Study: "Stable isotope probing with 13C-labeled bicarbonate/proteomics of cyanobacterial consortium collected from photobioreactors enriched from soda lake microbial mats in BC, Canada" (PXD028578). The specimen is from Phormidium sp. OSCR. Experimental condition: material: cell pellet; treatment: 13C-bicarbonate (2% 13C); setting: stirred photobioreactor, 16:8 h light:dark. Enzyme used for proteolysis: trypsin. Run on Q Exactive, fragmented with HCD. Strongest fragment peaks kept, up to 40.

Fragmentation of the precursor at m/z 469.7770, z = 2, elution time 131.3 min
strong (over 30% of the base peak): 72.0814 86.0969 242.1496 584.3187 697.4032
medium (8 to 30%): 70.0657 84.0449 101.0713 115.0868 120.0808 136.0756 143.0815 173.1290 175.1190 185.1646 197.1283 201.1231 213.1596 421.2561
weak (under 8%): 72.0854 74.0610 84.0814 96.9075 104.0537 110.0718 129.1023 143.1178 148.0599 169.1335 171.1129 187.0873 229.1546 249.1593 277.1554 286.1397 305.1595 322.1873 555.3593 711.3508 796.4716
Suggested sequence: AAVLYVFR
Confidence: high
Modified residues: none
Molecular formula: C46H71N11O10
Error: +1.0 ppm
Intensity explained: 79%
Bonds covered: 6 of 7
Observed mass: 937.539 Da
Residues whose order the peaks leave open: none
Labelled peaks: 175.1190 [y1], 322.1873 [y2], 421.2561 [y3], 584.3187 [y4], 697.4032 [y5], 796.4716 [y6], 143.0815 [b2], 242.1496 [b3], 305.1595 [y2-NH3], 115.0868 [a2], 143.1178 [internal-AV-CO], 171.1129 [internal-AV], 185.1646 [internal-VL-CO], 213.1596 [internal-VL], 249.1593 [internal-LY-CO], 277.1554 [internal-LY], 72.0814 [Imm-V], 86.0969 [Imm-L/I], 120.0808 [Imm-F], 136.0756 [Imm-Y]